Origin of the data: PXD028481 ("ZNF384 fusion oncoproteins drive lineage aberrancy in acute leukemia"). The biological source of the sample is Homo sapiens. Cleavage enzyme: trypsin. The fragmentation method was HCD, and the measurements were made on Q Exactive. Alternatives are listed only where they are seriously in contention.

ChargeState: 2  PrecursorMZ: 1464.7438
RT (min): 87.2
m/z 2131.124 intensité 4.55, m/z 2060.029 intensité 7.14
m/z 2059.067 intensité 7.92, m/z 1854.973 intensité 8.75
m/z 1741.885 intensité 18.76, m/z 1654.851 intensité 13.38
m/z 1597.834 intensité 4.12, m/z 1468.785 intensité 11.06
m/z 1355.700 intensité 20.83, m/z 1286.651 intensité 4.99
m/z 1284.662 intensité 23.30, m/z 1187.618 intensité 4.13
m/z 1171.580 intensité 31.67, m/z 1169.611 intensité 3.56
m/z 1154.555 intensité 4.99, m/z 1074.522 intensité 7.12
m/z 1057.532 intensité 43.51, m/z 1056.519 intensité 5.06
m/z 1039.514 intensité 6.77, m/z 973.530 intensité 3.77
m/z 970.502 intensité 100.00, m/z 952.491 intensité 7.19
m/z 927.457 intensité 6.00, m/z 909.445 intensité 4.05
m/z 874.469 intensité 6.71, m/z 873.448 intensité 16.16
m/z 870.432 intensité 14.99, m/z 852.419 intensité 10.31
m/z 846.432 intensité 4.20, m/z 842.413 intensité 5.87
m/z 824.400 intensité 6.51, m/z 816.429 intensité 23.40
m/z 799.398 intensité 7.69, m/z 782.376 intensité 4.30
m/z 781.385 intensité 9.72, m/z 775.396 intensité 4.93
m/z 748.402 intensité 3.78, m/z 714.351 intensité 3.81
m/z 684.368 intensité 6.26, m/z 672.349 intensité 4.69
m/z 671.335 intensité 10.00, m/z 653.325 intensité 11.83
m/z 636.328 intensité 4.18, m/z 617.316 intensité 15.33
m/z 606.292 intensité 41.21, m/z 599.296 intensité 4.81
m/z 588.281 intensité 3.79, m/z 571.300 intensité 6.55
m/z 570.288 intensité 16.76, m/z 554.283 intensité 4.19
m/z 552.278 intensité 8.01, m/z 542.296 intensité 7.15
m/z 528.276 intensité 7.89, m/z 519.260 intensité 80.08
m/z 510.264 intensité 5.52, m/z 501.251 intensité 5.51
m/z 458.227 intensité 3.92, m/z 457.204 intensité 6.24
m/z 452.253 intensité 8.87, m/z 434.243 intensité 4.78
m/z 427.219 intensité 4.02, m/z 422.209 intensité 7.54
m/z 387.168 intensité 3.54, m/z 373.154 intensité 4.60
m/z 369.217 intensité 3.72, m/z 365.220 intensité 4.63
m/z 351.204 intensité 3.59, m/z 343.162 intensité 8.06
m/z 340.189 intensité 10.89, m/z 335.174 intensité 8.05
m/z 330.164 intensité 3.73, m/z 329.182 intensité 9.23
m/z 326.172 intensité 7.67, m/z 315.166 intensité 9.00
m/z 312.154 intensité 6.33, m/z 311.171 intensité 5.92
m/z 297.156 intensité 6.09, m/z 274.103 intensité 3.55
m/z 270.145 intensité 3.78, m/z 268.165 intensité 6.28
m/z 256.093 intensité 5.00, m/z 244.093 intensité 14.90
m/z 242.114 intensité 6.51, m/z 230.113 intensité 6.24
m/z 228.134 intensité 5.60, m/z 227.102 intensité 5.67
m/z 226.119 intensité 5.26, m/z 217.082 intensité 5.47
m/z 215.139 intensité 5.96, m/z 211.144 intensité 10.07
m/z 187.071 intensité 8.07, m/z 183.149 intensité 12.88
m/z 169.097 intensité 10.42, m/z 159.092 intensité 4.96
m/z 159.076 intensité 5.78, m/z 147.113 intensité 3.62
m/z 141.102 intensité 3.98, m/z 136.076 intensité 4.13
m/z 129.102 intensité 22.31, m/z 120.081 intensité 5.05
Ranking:
  DAGVGGLTQAGFLSGELALNSPGPLSPSGMK (confident)
Elemental formula: C127H206N34O43S | Monoisotopic mass: 2927.4699 Da | Precursor mass error: +1.1 ppm | Intensity explained: 77% | Bonds covered: 26 of 30 | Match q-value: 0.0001 | Protein match: Transcription factor E2-alpha (TCF3, P15923) | Taxon: Homo sapiens | Observed mass: 2927.473 Da | Order taken from the database: D1-A2, P24-L25, G29-M30
Fragment assignments: {"970.502": "y10", "519.260": "y5", "1057.532": "y11", "606.292": "y6", "1171.580": "y12", "816.429": "y8", "1284.662": "y13", "129.102": "y1-H2O", "1355.700": "y14", "1741.885": "y18", "570.288": "b7", "873.448": "y9", "870.432": "b10", "244.093": "b3", "1654.851": "y17", "183.149": "internal PL-CO", "653.325": "b8-H2O", "1468.785": "y15", "852.419": "b10-H2O", "211.144": "internal PL", "671.335": "b8", "781.385": "b9-H2O", "329.182": "internal GGLT", "315.166": "a4", "452.253": "internal PGPLS", "1854.973": "y19", "187.071": "b2", "343.162": "b4", "335.174": "y3", "552.278": "b7-H2O", "2059.067": "y21", "799.398": "b9", "422.209": "y4", "952.491": "y10-H2O", "542.296": "a7", "1074.522": "b12", "242.114": "internal SPG", "268.165": "internal GPL", "230.113": "internal TQ", "457.204": "b6", "927.457": "b11", "215.139": "internal LT", "159.076": "a2", "228.134": "internal LN", "501.251": "y5-H2O", "1056.519": "b12-H2O", "120.081": "imm. F", "256.093": "internal SGE-H2O", "1154.555": "y12-NH3", "365.220": "internal PGPL", "373.154": "internal PSGM", "782.376": "b9-NH3", "1187.618": "b13", "1597.834": "y16", "909.445": "b11-H2O", "588.281": "y6-H2O", "147.113": "y1", "274.103": "internal SGE"}